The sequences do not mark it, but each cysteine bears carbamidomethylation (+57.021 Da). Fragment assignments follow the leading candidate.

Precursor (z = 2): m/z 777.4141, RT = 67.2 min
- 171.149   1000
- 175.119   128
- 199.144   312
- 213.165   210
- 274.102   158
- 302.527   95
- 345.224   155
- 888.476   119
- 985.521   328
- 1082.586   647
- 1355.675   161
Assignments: y1 175.119, y3 345.224, y8 888.476, y9 985.521, y10 1082.586, y13 1355.675, b2 199.144, a2 171.149, int(GDT) 274.102
Best match: VVGDTPPTAELEGLR - 90%
Mods: none
Theoretical neutral mass: 1552.8097 Da
Error: +2.5 ppm
Backbone bonds with an ion: 6 of 14
Order not fixed by the main ion series: G3-T5, T8-E12, G13-L14

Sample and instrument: The sample derives from Microbacterium sp. LEw-1055. Conditions of this sample: strain: Viu22. Protein digestion was performed with trypsin. These spectra were measured on Q Exactive HF.